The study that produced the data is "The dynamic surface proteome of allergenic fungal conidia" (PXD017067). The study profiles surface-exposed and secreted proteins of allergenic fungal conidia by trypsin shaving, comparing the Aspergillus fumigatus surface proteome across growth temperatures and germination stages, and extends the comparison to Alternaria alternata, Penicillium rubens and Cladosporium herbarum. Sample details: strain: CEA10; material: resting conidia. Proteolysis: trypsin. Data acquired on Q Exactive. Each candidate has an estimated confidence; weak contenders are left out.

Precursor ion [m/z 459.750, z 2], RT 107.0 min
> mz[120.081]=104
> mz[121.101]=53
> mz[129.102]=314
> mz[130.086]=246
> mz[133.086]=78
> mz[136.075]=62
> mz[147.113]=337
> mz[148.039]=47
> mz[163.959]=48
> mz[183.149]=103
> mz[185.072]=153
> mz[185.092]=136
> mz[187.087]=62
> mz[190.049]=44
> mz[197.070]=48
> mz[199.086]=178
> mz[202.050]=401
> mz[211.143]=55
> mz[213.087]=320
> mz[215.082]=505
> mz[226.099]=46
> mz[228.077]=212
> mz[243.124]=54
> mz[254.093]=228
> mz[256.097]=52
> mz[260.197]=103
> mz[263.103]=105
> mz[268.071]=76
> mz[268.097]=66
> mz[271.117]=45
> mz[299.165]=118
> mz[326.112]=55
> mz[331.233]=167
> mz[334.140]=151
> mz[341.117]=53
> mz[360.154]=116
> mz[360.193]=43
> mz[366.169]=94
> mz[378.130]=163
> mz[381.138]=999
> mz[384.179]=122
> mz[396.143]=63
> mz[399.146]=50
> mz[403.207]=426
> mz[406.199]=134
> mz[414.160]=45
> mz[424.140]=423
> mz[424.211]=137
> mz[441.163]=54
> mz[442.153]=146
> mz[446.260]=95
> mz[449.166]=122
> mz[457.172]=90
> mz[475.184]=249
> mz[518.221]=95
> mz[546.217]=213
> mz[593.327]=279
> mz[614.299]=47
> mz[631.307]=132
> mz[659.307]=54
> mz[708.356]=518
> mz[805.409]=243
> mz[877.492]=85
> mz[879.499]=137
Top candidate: LPDFDALK
Match confidence: very high, 99%
Next best: none
Mods: none; Theoretical neutral mass: 917.4858 Da; Matched intensity: 41%; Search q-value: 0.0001; Precursor neutral mass: 917.485 Da; Specificity: one end was not made by the enzyme
Peak identities: [(120.08, "Imm-F"), (129.10, "y1-H2O"), (130.09, "y1-NH3"), (147.11, "y1"), (183.15, "a2"), (211.14, "b2"), (260.20, "y2"), (331.23, "y3"), (334.14, "FDA internal"), (360.15, "PDF internal"), (378.13, "DFD internal"), (403.21, "y7^2+"), (446.26, "y4"), (449.17, "DFDA internal"), (475.18, "PDFD internal"), (546.22, "PDFDA internal"), (593.33, "y5"), (631.31, "a6"), (659.31, "b6"), (708.36, "y6"), (805.41, "y7")]